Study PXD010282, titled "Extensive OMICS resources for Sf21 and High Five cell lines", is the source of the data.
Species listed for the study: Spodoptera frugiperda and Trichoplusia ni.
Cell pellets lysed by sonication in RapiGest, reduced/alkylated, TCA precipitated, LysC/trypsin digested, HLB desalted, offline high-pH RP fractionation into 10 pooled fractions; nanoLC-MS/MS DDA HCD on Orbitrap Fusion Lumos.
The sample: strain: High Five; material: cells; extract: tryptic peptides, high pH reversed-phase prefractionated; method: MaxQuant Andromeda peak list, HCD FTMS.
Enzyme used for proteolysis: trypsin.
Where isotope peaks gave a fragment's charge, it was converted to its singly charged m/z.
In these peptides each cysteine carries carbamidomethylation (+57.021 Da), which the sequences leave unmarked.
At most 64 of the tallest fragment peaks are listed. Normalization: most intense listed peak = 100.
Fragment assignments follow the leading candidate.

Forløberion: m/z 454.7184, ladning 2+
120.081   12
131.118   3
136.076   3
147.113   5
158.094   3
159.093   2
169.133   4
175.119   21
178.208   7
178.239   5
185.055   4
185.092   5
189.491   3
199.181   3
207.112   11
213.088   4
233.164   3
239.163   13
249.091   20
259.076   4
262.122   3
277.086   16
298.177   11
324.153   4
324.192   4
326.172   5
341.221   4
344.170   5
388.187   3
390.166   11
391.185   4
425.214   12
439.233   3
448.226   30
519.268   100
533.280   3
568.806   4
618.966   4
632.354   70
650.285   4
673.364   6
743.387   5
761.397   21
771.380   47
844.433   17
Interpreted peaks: 158.094 y1-NH3, 159.093 imm. W, 175.119 y1, 213.088 b2-CH4SO, 249.091 a2, 259.076 b2-H2O, 277.086 b2, 326.172 b3-CH4SO, 344.170 y2-NH3, 390.166 b3, 448.226 y3, 519.268 y4, 632.354 y5, 743.387 y6-H2O, 761.397 y6
Assignment: M[Oxidation]EIASWR
Conf.: 0.99
Close rivals: none found
Chemical formula: C39H61N11O12S | Calculated monoisotopic mass: 907.4222 Da | Mass error: +0.1 ppm | Share of listed intensity explained: 60% | Backbone bonds with an ion: 5 of 6 | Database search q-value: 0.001 | Protein match: Protein Spindly (LOC113495390, A0A7E5VNI9) | Protein positions: 168-174 | Protein's organism: Trichoplusia ni | Measured neutral mass: 907.422 Da | Residues the ladder does not order: S5-W6